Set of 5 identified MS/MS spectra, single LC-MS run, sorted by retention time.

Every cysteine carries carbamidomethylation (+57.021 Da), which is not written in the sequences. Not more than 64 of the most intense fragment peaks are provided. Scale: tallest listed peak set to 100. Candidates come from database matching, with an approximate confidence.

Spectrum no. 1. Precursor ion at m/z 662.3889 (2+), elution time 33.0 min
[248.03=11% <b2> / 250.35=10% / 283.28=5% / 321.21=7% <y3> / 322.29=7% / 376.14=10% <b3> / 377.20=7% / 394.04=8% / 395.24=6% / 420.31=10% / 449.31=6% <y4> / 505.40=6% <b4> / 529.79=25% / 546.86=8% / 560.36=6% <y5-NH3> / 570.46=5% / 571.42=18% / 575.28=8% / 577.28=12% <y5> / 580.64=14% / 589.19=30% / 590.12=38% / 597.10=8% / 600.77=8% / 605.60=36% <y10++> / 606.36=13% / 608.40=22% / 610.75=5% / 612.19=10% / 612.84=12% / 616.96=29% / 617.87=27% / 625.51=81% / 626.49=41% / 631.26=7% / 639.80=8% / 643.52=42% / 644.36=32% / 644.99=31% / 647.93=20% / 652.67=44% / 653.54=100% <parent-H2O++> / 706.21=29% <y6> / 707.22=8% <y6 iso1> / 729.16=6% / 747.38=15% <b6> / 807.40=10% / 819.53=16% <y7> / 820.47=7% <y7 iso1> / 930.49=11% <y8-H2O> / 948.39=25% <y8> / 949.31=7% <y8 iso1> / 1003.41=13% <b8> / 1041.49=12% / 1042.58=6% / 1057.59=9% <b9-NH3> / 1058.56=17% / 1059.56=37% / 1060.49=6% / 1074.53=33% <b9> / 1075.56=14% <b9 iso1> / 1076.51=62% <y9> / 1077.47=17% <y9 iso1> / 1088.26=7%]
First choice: LK(+6)QEIEQQAPK(+6)
Probability correct: 99%
Chemical formula: C45[13C]12H98N16O19
Calculated monoisotopic mass: 1322.7597 Da
Precursor mass error: +2.7 ppm
From protein: Dystonin (Dst, Q91ZU6)
Residues: 4713-4723
Stretches of unproven order: P10-K11

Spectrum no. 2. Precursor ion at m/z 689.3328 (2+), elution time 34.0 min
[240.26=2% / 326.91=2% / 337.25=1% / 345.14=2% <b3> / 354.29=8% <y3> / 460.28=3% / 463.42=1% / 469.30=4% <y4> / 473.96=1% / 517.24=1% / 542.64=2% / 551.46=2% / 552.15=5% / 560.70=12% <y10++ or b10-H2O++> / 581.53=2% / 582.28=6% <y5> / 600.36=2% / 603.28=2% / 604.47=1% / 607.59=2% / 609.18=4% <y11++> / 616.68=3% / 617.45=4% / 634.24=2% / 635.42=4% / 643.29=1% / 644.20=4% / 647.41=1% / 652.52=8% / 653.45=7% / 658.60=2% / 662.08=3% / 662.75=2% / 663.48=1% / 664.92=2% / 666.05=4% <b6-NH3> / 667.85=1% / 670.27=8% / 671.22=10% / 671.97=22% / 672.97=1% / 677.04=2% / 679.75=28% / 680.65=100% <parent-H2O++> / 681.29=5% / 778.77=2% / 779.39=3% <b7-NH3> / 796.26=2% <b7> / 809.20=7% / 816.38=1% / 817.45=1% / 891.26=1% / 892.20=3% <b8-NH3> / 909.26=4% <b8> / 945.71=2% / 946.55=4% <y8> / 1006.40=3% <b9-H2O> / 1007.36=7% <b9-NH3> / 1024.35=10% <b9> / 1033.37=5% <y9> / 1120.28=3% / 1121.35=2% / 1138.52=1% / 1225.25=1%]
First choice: CPSSHNILDNSK(+6)
Probability correct: 99%
Chemical formula: C49[13C]6H90N18O21S
Calculated monoisotopic mass: 1376.6450 Da
Precursor mass error: +4.4 ppm
From protein: 7-methylguanosine phosphate-specific 5'-nucleotidase (Nt5c3b, Q3UFY7)
Residues: 56-67
Stretches of unproven order: P2-S3, H5-I7, N10-K12

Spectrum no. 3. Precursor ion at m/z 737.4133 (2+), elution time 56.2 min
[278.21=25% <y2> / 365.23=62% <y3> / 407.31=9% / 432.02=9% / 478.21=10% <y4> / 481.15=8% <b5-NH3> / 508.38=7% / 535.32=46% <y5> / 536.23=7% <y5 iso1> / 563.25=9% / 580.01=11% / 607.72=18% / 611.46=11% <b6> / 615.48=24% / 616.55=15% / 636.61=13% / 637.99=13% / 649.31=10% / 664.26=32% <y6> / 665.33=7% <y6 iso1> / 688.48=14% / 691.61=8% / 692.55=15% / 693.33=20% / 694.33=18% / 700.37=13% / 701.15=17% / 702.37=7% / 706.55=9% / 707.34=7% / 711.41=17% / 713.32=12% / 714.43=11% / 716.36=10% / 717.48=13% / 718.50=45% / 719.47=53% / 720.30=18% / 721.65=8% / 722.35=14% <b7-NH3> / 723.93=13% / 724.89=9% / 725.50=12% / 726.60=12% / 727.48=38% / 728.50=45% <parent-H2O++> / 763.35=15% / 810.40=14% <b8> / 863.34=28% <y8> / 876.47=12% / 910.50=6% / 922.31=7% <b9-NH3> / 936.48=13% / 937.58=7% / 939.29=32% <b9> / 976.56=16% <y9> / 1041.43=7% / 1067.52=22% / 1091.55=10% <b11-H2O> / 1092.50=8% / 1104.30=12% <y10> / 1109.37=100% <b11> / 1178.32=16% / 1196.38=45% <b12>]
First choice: AAVQQLQAEGLSPR(+6)
Probability correct: 99%
Chemical formula: C56[13C]6H106N20O21
Calculated monoisotopic mass: 1472.8043 Da
Precursor mass error: +5.3 ppm
From protein: Carbonyl reductase [NADPH] 3 (Cbr3, Q8K354)
Residues: 45-58
Stretches of unproven order: A1-Q4, Q7-A8, P13-R14

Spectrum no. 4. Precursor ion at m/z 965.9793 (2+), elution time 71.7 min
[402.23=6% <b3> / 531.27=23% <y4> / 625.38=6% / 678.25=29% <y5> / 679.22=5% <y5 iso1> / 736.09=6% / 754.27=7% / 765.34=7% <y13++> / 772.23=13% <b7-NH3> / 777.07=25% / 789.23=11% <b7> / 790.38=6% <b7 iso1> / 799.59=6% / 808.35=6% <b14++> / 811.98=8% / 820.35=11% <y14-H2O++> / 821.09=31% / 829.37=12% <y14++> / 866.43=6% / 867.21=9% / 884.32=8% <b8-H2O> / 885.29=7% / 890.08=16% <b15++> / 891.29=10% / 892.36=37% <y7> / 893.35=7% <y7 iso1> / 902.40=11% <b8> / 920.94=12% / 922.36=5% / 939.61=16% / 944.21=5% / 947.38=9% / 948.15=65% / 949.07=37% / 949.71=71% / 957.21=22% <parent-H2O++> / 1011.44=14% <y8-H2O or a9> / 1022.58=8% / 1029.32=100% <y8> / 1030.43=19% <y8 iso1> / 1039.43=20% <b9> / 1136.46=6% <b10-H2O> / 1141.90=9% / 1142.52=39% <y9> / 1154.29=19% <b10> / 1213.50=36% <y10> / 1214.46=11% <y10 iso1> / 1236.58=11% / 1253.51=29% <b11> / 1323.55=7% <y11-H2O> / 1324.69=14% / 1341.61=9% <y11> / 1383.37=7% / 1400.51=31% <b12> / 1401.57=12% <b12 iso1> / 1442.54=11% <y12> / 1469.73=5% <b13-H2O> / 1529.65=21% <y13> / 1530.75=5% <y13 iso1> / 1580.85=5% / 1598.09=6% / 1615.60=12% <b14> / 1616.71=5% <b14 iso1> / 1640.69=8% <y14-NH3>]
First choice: CLQSTQAIHDVFSQYK(+6)
Probability correct: 99%
Chemical formula: C78[13C]6H129N23O27S
Calculated monoisotopic mass: 1929.9350 Da
Precursor mass error: +4.7 ppm
From protein: Actin-histidine N-methyltransferase (Setd3, Q91WC0)
Residues: 196-211
Stretches of unproven order: C1-L2, S13-Q14

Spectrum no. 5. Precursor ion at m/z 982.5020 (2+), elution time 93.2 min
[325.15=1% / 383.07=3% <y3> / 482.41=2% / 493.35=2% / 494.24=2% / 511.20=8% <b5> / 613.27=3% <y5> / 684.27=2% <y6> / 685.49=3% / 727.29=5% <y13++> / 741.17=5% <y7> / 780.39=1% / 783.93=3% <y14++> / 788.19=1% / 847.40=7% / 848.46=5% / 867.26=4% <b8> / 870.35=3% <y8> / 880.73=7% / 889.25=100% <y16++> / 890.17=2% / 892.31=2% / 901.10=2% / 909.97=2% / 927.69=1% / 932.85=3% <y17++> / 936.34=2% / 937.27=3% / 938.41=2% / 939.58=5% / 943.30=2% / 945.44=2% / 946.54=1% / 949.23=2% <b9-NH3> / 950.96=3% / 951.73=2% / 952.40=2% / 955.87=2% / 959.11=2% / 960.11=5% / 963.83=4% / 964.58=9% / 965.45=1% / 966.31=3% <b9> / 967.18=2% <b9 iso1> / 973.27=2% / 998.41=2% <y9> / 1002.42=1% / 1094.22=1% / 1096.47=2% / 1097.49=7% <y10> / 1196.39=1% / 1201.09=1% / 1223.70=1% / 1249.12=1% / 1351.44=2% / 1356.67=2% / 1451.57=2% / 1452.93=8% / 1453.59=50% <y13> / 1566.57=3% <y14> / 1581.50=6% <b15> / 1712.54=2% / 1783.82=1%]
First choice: VSPNLPCVVQEGAMVMAR(+6)
Probability correct: 99%
Chemical formula: C76[13C]6H140N24O25S3
Calculated monoisotopic mass: 1962.9785 Da
Precursor mass error: +5.6 ppm
From protein: Pyrroline-5-carboxylate reductase 3 (Pycr3, Q9DCC4)
Residues: 123-140
Stretches of unproven order: P3-N4, P6-V8, M14-V15, M16-R18

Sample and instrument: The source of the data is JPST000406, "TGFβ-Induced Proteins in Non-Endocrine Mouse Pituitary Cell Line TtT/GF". The sample was taken from Mus musculus. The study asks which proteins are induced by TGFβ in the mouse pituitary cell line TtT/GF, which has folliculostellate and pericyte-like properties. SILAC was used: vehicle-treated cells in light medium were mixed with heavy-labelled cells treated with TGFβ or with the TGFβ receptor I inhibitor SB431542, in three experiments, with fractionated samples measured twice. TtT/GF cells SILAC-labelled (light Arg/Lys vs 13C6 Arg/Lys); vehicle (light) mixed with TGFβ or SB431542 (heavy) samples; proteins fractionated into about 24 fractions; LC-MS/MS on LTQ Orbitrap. Sample details: strain: TtT/GF; material: cultured cells; silac mix: vehicle (light) and SB431542 TGFβ receptor I inhibitor (heavy); fraction: fraction 13. Cleavage enzyme: trypsin. Run on LTQ Orbitrap. Fragment tolerance: 0.5 m/z.